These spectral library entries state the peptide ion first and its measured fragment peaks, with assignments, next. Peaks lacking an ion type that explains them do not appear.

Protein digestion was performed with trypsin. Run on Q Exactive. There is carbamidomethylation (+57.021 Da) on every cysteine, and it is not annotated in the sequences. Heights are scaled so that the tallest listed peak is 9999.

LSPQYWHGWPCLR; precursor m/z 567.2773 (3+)
{136.076, 2671} [immonium Y], {157.097, 507} [int SP-CO], {159.092, 4631} [immonium W], {167.082, 733} [int SP-H2O]
{173.129, 6928} [a2], {175.119, 2313} [y1], {185.092, 405} [int SP], {195.088, 565} [int HG]
{198.124, 1432} [int PQ-CO], {201.123, 3801} [b2], {226.119, 6576} [int PQ], {258.090, 715} [int PC]
{264.134, 412} [int QY-CO], {273.147, 419} [y4++], {288.203, 673} [y2], {292.129, 485} [int QY]
{295.140, 226} [int SPQ-H2O], {313.150, 381} [int SPQ], {324.145, 727} [int WH], {381.167, 510} [int WHG]
{389.182, 2688} [int PQY], {448.234, 751} [y3], {463.227, 703} [y7++], {487.209, 665} [int YWH]
{528.260, 1510} [y4-NH3], {545.287, 9999} [y4], {575.261, 492} [int PQYW], {712.319, 477} [int PQYWH]
{731.366, 1608} [y5], {750.351, 398} [y11++], {750.855, 505} [y11++ isotope], {769.341, 1097} [int PQYWHG]
{788.387, 7944} [y6], {925.446, 4494} [y7], {1111.525, 1997} [y8], {1274.587, 1299} [y9]
{1402.635, 279} [y10]
Match probability: 0.99

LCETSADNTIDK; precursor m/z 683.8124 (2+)
{102.056, 1708} [immonium E], {129.103, 1561} [y1-H2O], {130.086, 1222} [y1-NH3], {133.043, 1349} [immonium C(cam)]
{147.113, 1465} [y1], {244.129, 813} [y2-H2O], {246.127, 4401} [a2], {262.086, 3097} [int CE-CO]
{262.140, 3907} [y2], {274.122, 9999} [b2], {290.081, 3261} [int CE], {375.224, 1068} [y3]
{403.163, 863} [b3], {476.272, 927} [y4], {590.316, 3176} [y5], {705.342, 3692} [y6]
{776.379, 3757} [y7], {863.411, 5606} [y8], {964.460, 8175} [y9], {1075.491, 2992} [y10-H2O]
{1093.503, 7520} [y10]
Match probability: 0.99